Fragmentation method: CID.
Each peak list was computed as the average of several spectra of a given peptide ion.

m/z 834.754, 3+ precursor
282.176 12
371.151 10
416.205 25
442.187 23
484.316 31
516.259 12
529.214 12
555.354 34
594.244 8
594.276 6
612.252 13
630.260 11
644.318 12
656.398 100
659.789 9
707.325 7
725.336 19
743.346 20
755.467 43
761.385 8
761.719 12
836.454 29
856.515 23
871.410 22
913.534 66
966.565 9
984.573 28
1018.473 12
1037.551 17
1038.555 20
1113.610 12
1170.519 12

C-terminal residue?
R (arginine).

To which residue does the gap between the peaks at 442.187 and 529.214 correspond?
Observed 87.027, residue mass 87.032, matched to serine (S).

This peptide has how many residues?
It contains 26 residues.

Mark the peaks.
y4 (484.32) | y5 (555.35) | y6 (656.40) | y7 (755.47) | y8 (856.52) | y9 (913.53) | y10 (984.57) | y11 (1113.61) | b4 (371.15) | b5 (442.19) | b6 (529.21) | b7 (630.26) | b8 (743.35) | b9 (871.41) | b10 (1018.47) | y10-H2O (966.57) | b7-H2O (612.25) | b8-H2O (725.34) | int APL (282.18)

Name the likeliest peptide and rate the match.
DSPAASTLQFGDGAAEAGTVTAPLVR - 99%